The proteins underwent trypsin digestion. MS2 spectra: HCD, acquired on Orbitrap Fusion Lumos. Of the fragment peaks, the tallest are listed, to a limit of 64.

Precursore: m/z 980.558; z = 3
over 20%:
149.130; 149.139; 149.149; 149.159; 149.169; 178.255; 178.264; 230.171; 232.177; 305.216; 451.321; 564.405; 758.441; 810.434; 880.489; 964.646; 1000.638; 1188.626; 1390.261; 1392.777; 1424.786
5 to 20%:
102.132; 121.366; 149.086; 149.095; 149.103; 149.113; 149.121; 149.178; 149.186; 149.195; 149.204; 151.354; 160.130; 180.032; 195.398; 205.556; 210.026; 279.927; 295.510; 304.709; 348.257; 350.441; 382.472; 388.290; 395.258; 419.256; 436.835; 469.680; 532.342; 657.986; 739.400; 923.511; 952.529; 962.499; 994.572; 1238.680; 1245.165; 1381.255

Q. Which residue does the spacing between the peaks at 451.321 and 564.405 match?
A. The match is leucine or isoleucine (L/I): gap 113.084, residue mass 113.084.

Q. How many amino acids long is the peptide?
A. 15 residues.

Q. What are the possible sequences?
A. (tmtpro)-NLK(tmtpro)SEEDMK(tmtpro)GSEDLK(tmtpro) (high)

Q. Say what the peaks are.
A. 564.405 is y2+, 451.321 is y1+, 305.216 is whole tag, 1424.786 is b7+, 964.646 is b3+, 758.441 is y8++, 1188.626 is b13++, 952.529 is y6+, 994.572 is b9++, 532.342 is b2+, 1245.165 is b14++, 419.256 is b1+

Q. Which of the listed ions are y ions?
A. y1, y2, y6 and y8.

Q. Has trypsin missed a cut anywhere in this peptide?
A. The number of missed sites is 2: after K3 and K9.

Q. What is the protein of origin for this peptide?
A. Myoglobin (Mb, P04247), residues 49 to 63.